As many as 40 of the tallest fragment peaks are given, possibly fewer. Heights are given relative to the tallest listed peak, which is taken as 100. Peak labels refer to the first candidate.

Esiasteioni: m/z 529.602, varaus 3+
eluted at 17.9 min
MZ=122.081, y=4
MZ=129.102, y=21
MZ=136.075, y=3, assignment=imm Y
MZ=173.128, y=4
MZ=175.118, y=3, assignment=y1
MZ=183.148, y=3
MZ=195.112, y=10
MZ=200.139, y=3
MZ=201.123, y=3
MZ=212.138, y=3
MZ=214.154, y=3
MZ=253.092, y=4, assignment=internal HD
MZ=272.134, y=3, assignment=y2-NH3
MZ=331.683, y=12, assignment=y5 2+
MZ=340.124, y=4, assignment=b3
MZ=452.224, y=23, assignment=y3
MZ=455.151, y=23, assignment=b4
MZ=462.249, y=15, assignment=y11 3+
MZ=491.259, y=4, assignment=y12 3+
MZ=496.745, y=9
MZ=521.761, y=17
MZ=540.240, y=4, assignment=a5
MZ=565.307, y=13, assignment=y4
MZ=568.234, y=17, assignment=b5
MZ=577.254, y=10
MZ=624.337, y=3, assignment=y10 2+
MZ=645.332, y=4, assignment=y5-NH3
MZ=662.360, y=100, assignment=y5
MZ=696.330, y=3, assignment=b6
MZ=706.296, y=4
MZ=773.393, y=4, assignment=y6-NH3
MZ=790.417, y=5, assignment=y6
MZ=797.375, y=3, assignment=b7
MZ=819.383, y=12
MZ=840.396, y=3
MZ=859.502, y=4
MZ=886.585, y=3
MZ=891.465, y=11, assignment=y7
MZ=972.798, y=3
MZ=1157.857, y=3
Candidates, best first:
1. DSHDLKTQPLYNR	almost certain
Modifications: none | Molecular formula: C68H107N21O23 | Calculated mass: 1585.7849 Da | Bond coverage: 11 of 12 | Neutral mass: 1585.784 Da | Order not shown by the fragments: Y11-N12

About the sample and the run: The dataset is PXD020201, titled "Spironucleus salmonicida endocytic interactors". Organism: Spironucleus salmonicida. The sample: extract: native anti-HA co-immunoprecipitation eluate. Cleaved with trypsin. These spectra were measured on Orbitrap Fusion Lumos.